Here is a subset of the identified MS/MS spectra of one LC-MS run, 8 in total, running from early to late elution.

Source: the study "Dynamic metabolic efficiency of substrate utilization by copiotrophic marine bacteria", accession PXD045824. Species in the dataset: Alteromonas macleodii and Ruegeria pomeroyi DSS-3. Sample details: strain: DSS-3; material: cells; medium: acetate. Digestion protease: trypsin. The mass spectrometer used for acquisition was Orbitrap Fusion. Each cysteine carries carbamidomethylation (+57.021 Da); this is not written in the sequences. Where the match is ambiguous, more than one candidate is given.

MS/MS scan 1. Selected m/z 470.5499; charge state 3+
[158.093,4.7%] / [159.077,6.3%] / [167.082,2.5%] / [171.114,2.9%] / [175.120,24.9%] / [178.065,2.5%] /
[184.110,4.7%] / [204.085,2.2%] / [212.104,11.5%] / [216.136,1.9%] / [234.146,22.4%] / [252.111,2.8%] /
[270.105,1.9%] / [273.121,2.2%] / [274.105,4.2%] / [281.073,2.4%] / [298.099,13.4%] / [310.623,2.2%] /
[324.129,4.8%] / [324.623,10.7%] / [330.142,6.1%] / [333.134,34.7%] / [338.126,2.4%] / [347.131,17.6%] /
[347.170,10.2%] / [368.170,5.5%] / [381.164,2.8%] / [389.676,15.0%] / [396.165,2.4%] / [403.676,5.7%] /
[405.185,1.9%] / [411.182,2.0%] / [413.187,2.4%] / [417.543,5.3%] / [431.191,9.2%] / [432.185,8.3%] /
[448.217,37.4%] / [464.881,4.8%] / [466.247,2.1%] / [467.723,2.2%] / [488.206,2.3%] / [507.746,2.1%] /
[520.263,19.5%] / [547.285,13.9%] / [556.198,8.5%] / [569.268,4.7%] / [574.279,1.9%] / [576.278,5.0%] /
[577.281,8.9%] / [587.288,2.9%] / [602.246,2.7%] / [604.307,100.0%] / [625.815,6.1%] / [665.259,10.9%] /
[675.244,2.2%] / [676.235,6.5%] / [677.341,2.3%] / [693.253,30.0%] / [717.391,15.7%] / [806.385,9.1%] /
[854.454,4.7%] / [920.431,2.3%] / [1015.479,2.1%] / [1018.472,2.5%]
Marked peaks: 175.120 is y1, 347.170 is y3, 448.217 is y4, 547.285 is y5, 604.307 is y6, 717.391 is y7, 854.454 is y8, 507.746 is y9²⁺, 576.278 is y10²⁺, 396.165 is b4, 556.198 is b5, 693.253 is b6, 347.131 is b6²⁺, 403.676 is b7²⁺, 432.185 is b8²⁺, 158.093 is y1-NH3, 273.121 is y2-NH3, 330.142 is y3-NH3, 431.191 is y4-NH3, 587.288 is y6-NH3, 675.244 is b6-H2O, 676.235 is b6-NH3, 338.126 is b6-H2O²⁺, 368.170 is a4, 665.259 is a6, 464.881 is precursor-NH3³⁺, 159.077 is internal TG, 171.114 is internal IG, 252.111 is internal NH, 270.105 is internal HC-CO, 274.105 is internal TGD, 298.099 is internal HC, 411.182 is internal CHI
Best candidate: GSNHCHIGVTGDR (confidence 99%)
Mass error: +0.9 ppm | Cleavages seen: 9 of 12 | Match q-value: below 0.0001 | Source protein: N-acetyl-gamma-glutamyl-phosphate reductase (argC, Q5LS92) | Taxon: Ruegeria pomeroyi | Residues the ladder does not order: G1-N3, G11-D12

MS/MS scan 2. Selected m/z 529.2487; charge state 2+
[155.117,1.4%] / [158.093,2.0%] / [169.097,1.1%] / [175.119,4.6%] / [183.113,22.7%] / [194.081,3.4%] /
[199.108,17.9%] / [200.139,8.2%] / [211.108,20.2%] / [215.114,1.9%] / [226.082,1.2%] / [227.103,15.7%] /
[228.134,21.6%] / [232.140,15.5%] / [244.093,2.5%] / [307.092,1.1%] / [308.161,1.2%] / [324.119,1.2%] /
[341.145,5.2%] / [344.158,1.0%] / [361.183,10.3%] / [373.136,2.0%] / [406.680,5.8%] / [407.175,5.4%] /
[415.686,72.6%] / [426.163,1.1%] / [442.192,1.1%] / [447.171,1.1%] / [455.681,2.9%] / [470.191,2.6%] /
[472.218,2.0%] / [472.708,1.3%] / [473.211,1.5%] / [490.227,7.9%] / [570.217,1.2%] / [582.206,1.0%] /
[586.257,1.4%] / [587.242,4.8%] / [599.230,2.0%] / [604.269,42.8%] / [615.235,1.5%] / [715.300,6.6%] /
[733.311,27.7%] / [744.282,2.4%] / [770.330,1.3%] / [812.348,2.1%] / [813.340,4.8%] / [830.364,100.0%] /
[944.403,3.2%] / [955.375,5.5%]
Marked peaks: 175.119 is y1, 232.140 is y2, 361.183 is y3, 490.227 is y4, 604.269 is y5, 733.311 is y6, 830.364 is y7, 415.686 is y7²⁺, 944.403 is y8, 472.708 is y8²⁺, 228.134 is b2, 158.093 is y1-NH3, 215.114 is y2-NH3, 344.158 is y3-NH3, 472.218 is y4-H2O, 586.257 is y5-H2O, 587.242 is y5-NH3, 715.300 is y6-H2O, 812.348 is y7-H2O, 813.340 is y7-NH3, 406.680 is y7-H2O²⁺, 407.175 is y7-NH3²⁺, 211.108 is b2-NH3, 308.161 is b3-NH3, 200.139 is a2, 199.108 is internal PE-CO, 226.082 is internal EN-H2O, 227.103 is internal PE, 244.093 is internal EN, 341.145 is internal NPE, 373.136 is internal ENE, 470.191 is internal PENE, 599.230 is internal PENEE, 473.211 is y8²⁺ isotope
Best candidate: LNPENEEGR (confidence 99%)
Mass error: -0.7 ppm | Cleavages seen: 8 of 8 | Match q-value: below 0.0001 | Source protein: Phospho-2-dehydro-3-deoxyheptonate aldolase (SPO1942, Q5LS28) | Taxon: Ruegeria pomeroyi | Residues the ladder does not order: none

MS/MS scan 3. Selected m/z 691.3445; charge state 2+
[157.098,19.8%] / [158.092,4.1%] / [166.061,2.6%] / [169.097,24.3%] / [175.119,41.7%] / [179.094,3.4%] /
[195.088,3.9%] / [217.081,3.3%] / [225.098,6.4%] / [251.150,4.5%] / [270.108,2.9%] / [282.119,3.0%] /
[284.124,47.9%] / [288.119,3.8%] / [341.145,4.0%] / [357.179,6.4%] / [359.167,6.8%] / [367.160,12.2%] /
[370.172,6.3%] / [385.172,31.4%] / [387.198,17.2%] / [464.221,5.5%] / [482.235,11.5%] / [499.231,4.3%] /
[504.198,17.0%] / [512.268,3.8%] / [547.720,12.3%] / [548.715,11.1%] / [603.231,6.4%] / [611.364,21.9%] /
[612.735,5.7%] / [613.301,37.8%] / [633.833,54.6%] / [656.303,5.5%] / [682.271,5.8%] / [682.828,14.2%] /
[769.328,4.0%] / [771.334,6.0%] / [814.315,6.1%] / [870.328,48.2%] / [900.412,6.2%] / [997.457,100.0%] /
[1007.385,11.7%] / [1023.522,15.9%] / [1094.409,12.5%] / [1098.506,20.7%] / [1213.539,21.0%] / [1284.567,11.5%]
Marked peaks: 175.119 is y1, 611.364 is y5, 1023.522 is y9, 512.268 is y9²⁺, 633.833 is y11²⁺, 359.167 is b3, 656.303 is b6, 771.334 is b7, 158.092 is y1-NH3, 682.828 is precursor-NH3²⁺
Best candidate: DSRPAEDHVSIR (confidence 90%)
Mass error: -0.1 ppm | Cleavages seen: 5 of 11 | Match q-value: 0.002 | Source protein: Transcriptional repressor NrdR (nrdR, Q5LSL4) | Taxon: Ruegeria pomeroyi | Residues the ladder does not order: S2-R3, P4-E6, H8-I11

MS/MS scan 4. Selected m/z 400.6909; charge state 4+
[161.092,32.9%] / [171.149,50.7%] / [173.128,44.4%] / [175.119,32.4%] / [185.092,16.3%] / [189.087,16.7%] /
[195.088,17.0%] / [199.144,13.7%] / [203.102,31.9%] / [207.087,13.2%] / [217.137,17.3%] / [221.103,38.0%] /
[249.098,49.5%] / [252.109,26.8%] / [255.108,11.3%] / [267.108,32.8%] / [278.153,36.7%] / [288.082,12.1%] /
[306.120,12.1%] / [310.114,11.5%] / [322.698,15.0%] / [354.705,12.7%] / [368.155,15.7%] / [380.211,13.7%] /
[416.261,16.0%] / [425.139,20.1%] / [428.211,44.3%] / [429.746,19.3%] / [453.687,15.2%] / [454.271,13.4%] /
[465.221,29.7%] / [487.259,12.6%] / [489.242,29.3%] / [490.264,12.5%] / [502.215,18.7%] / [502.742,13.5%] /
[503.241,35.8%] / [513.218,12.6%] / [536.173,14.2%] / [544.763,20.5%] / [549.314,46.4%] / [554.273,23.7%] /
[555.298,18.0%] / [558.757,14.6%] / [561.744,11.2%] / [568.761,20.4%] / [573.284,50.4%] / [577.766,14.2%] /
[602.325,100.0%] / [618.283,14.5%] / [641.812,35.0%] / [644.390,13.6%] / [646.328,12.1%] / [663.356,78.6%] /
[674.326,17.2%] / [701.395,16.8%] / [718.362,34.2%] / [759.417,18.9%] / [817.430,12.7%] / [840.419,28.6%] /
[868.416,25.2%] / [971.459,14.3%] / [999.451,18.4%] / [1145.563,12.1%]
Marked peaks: 278.153 is y2, 644.390 is y5, 322.698 is y5²⁺, 759.417 is y6, 380.211 is y6²⁺, 429.746 is y7²⁺, 487.259 is y8²⁺, 1145.563 is y10, 573.284 is y10²⁺, 641.812 is y11²⁺, 428.211 is y11³⁺, 189.087 is b2, 161.092 is a2, 288.082 is internal GDD, 310.114 is internal HGD, 368.155 is internal TEH, 425.139 is internal HGDD
Best candidate: STEHGDDVDRPIMK (confidence 99%)
Mass error: -0.9 ppm | Cleavages seen: 8 of 13 | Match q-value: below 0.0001 | Source protein: Arginine--tRNA ligase (argS, Q5LQI6) | Taxon: Ruegeria pomeroyi | Residues the ladder does not order: S1-T2, G5-D6, R10-I12, M13-K14

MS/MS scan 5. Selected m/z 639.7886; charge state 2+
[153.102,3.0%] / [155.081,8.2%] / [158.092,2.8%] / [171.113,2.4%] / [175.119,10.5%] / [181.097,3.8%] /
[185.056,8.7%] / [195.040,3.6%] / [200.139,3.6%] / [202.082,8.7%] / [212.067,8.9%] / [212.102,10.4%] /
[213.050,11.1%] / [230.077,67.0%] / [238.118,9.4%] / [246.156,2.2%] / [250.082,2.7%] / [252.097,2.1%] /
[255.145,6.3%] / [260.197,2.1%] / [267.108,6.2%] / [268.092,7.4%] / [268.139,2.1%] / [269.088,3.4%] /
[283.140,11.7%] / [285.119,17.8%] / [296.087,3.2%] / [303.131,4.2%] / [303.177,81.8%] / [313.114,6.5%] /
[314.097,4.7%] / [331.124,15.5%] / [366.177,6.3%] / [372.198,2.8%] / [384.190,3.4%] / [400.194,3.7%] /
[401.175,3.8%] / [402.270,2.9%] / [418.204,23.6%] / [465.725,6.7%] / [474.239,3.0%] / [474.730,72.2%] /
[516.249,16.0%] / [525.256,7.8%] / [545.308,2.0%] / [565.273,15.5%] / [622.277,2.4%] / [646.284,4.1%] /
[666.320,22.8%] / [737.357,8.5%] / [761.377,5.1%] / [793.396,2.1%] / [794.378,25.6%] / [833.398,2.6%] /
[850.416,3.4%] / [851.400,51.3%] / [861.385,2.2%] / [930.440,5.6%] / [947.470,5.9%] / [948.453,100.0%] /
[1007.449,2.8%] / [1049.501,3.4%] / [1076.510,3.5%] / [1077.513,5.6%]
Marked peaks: 175.119 is y1, 246.156 is y2, 545.308 is y5, 761.377 is y7, 1007.449 is y9, 158.092 is y1-NH3
Best candidate: AAEDMSEAEVAR (confidence 90%)
Mass error: +5.4 ppm | Cleavages seen: 5 of 11 | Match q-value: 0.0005 | Source protein: Peptidase, M16 family (SPO3070, Q5LNY3) | Taxon: Ruegeria pomeroyi | Residues the ladder does not order: A1-E3, D4-M5, S6-E7, A8-V10

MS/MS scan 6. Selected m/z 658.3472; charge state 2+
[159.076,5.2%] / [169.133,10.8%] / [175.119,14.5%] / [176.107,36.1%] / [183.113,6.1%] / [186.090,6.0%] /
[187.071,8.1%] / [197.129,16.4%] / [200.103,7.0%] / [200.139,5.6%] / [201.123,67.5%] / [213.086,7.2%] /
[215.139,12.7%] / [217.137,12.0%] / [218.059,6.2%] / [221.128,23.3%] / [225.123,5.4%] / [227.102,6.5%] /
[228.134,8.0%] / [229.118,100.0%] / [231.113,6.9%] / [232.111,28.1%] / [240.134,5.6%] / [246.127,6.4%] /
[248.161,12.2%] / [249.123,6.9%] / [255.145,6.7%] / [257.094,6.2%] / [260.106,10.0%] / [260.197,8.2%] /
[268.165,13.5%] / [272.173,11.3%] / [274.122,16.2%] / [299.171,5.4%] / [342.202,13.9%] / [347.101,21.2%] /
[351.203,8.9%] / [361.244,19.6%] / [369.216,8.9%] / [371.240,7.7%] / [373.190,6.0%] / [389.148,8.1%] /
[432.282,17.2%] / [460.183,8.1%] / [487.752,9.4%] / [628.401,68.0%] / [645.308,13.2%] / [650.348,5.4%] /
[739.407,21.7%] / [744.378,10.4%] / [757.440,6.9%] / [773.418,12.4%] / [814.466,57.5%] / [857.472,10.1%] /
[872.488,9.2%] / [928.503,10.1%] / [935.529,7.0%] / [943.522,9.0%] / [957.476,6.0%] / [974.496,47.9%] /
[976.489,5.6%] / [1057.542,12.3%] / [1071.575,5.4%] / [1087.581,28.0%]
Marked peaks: 260.197 is y2, 361.244 is y3, 432.282 is y4, 628.401 is y6, 757.440 is y7, 814.466 is y8, 974.496 is y9, 487.752 is y9²⁺, 1087.581 is y10, 229.118 is b2, 342.202 is b3, 957.476 is y9-NH3, 201.123 is a2, 159.076 is internal GE-CO, 169.133 is internal PV-CO, 187.071 is internal GE, 197.129 is internal PV, 215.139 is internal TL, 218.059 is internal CG, 227.102 is internal EP, 246.127 is internal LC-CO, 268.165 is internal PVA, 274.122 is internal LC, 347.101 is internal CGE, 369.216 is internal PVAT, 460.183 is internal ELCG
Best candidate: VELCGEPVATLK (confidence 99%)
Mass error: -4.2 ppm | Cleavages seen: 8 of 11 | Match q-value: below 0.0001 | Source protein: Phosphatidic acid phosphatase type 2/haloperoxidase domain-containing protein (SPO0746, Q5LVF6) | Taxon: Ruegeria pomeroyi | Residues the ladder does not order: V1-E2, P7-V8, L11-K12

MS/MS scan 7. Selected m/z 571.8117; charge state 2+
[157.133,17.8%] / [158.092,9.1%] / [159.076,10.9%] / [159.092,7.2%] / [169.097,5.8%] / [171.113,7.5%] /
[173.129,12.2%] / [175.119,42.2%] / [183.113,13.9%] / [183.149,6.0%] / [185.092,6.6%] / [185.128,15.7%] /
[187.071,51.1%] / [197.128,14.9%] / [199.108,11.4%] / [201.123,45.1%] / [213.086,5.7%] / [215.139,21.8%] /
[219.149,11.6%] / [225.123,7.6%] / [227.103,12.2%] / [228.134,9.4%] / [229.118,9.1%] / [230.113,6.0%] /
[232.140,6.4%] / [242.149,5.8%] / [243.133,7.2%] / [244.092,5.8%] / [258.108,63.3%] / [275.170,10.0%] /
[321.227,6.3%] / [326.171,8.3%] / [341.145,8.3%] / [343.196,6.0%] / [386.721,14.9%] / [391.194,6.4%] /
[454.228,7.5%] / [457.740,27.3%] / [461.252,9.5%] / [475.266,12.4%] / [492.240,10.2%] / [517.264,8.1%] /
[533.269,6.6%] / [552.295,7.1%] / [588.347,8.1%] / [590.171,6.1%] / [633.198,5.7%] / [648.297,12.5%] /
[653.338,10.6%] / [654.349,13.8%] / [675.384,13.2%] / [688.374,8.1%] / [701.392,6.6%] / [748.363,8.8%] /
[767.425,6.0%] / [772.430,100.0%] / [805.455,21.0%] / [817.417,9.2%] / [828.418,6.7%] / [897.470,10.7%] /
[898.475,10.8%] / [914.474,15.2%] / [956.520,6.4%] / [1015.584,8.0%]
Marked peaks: 175.119 is y1, 232.140 is y2, 475.266 is y5, 588.347 is y6, 675.384 is y7, 772.430 is y8, 386.721 is y8²⁺, 187.071 is b2, 258.108 is b3, 158.092 is y1-NH3, 159.076 is a2, 230.113 is a3
Best candidate: GEALPSLGSVGR (confidence 99%)
Mass error: -0.3 ppm | Cleavages seen: 8 of 11 | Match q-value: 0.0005 | Source protein: DNA mismatch repair protein MutL (mutL, Q5LN50) | Taxon: Ruegeria pomeroyi | Residues the ladder does not order: G1-E2, G8-V10

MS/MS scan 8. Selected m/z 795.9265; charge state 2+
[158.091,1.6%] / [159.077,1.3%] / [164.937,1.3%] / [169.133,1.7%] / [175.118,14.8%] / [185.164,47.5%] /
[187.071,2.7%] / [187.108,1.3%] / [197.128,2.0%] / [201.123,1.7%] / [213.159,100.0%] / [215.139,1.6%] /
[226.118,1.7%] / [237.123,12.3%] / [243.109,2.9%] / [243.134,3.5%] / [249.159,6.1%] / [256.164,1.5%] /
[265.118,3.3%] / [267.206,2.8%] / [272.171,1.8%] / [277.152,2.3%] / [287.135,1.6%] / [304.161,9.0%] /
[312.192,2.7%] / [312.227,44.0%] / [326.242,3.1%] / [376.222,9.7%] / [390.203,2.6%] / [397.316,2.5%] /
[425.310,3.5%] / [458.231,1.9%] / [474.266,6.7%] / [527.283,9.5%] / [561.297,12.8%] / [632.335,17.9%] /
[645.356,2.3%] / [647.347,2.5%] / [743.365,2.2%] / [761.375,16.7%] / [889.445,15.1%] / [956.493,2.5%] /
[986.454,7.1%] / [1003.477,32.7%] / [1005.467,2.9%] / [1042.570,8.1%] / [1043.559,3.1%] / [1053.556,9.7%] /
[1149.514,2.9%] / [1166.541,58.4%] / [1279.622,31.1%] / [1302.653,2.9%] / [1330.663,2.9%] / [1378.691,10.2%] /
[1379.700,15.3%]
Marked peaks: 175.118 is y1, 304.161 is y2, 474.266 is y4, 561.297 is y5, 632.335 is y6, 761.375 is y7, 1003.477 is y9, 1166.541 is y10, 1279.622 is y11, 1378.691 is y12, 213.159 is b2, 312.227 is b3, 425.310 is b4, 158.091 is y1-NH3, 287.135 is y2-NH3, 743.365 is y7-H2O, 986.454 is y9-NH3, 1149.514 is y10-NH3, 185.164 is a2, 397.316 is a4, 159.077 is internal AS, 215.139 is internal IE-CO, 243.109 is internal NQ, 243.134 is internal IE, 249.159 is internal IY-CO, 277.152 is internal IY, 326.242 is internal LVI, 376.222 is internal VIY, 1379.700 is y12 isotope
Best candidate: VLVIYNQEASGIER (confidence 99%)
Mass error: -1.8 ppm | Cleavages seen: 10 of 13 | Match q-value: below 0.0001 | Source protein: Organic solvent tolerance-like N-terminal domain-containing protein (SPO0080, Q5LWN1) | Taxon: Ruegeria pomeroyi | Residues the ladder does not order: V1-L2, N6-Q7, G11-I12